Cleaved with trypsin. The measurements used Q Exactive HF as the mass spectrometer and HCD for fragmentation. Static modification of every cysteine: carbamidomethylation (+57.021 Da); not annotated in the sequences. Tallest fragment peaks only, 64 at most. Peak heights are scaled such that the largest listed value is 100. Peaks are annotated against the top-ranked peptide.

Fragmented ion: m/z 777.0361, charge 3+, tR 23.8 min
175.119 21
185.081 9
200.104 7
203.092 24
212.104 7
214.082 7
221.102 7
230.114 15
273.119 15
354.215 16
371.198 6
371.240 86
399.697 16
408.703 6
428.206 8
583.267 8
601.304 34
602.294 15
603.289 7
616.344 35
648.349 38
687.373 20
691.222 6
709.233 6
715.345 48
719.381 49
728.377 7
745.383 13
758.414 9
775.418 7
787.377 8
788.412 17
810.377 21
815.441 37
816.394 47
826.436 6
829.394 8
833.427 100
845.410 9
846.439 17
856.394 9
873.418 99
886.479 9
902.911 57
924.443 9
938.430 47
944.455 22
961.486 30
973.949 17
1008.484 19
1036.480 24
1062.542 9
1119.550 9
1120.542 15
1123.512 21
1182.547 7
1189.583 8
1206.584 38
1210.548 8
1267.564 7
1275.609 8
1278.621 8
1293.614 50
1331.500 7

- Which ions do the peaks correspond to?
  833.427 y7+; 873.418 b8+; 371.240 y3+; 1293.614 y12+; 719.381 y6+; 715.345 b6+; 816.394 b7+; 1206.584 y11+; 648.349 y5+; 601.304 b5+; 961.486 y8+; 1036.480 b9+; 944.455 y8-NH3+; 1123.512 b10+; 175.119 y1+; 1008.484 a9+; 399.697 b7-H2O++; 354.215 y3-NH3+; 273.119 internal NTG; 230.114 internal TQ; 856.394 b8-NH3+; 1119.550 y10+; 1062.542 y9+; 428.206 b8-H2O++; 1275.609 y12-H2O+; 1210.548 b11+; 212.104 internal TQ-H2O; 1267.564 b12+; 1182.547 a11+; 408.703 b7++

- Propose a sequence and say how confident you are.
  RNTTQNTGYSSGTQNANYPVR
Est. probability: 0.99
Not ruled out: none